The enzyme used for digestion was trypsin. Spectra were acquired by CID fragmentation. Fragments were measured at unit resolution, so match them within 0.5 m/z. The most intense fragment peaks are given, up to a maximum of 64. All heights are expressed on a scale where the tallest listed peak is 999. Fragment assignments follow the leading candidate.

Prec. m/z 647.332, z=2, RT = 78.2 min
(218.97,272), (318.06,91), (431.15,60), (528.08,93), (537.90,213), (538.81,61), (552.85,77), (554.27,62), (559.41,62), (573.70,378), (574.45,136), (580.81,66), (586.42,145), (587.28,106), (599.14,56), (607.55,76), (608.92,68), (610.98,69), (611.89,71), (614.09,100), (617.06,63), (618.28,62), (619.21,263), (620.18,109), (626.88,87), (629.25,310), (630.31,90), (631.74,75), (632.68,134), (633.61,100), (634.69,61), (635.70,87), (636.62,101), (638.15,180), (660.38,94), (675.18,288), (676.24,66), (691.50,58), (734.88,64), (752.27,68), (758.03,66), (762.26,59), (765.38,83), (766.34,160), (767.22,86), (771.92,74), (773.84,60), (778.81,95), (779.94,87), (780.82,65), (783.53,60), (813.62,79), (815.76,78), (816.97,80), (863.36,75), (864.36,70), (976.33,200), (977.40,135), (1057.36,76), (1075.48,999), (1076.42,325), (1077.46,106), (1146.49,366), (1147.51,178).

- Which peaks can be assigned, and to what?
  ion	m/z
y(2)	218.97
y(3)	318.06
y(4)	431.15
b(5)	528.08
y(6)	619.21
y(6) iso1	620.18
p-H2O++	638.15
b(6)	675.18
b(6) iso1	676.24
b(7)	762.26
y(7)	766.34
y(7) iso1	767.22
b(8)	863.36
b(9)	976.33
b(9) iso1	977.40
b(10)-H2O	1057.36
b(10)	1075.48
b(10) iso1	1076.42
b(11)	1146.49
b(11) iso1	1147.51

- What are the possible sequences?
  {"IGVEEFSTLVAE": "99%"}